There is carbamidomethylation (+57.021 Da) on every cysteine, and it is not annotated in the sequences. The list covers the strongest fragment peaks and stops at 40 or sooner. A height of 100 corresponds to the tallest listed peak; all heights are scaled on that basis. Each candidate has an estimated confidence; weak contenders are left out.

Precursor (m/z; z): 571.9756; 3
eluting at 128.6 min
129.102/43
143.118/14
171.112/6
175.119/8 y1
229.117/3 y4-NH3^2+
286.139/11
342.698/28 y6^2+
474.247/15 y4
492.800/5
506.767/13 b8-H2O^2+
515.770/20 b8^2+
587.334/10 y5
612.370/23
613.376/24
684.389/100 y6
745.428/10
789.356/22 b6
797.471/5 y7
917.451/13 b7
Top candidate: ERCETLKLPLMAPR [probable, 90%]
Mods: only the fixed ones
Precursor error: -0.9 ppm
Explained intensity: 64%
Backbone bonds with an ion: 6 of 13
Source protein: 3,4-dihydroxy-2-butanone 4-phosphate synthase (ribAB-I, Q88QH7)
Order taken from the database: E1-L6, M11-P13

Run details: This sample is of Pseudomonas putida KT2440 origin. For digestion, trypsin was used. Data acquired on LTQ Orbitrap XL.